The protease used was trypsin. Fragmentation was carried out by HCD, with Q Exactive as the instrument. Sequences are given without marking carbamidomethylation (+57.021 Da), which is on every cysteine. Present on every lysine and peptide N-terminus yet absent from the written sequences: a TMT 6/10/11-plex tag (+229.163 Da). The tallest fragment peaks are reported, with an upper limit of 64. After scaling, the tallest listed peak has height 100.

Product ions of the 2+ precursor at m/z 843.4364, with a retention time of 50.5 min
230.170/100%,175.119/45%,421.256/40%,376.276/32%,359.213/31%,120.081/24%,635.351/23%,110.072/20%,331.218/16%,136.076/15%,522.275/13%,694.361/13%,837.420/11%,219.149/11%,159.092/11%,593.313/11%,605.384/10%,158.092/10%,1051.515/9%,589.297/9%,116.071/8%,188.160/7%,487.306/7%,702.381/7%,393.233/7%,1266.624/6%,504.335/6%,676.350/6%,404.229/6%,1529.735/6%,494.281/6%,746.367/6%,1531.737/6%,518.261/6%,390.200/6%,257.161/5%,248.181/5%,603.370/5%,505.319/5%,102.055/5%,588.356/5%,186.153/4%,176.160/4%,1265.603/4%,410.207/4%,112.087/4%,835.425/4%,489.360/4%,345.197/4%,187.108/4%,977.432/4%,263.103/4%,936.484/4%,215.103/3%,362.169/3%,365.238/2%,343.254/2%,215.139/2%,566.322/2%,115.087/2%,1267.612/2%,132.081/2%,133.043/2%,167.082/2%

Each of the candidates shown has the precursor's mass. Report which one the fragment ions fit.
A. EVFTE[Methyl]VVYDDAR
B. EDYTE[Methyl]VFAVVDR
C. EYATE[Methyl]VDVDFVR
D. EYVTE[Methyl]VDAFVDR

EYATE[Methyl]VDVDFVR, labeled C. Matched b and y fragment ions: 3 for A, 2 for B, 11 for C and 3 for D.

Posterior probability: 90%
Assigned peaks:
102.055 → Imm-E
112.087 → Imm-R-NH3
120.081 → Imm-F
136.076 → Imm-Y
158.092 → y1-NH3
175.119 → y1
187.108 → internal VD-CO
215.103 → internal VD
230.170 → tag ion
257.161 → y2-NH3
263.103 → internal DF
331.218 → a1
359.213 → b1
362.169 → internal VDF
404.229 → y3-NH3
421.256 → y3
494.281 → a2
522.275 → b2
593.313 → b3
635.351 → y5
676.350 → b4-H2O
694.361 → b4
837.420 → b5
936.484 → b6
1051.515 → b7
1265.603 → b9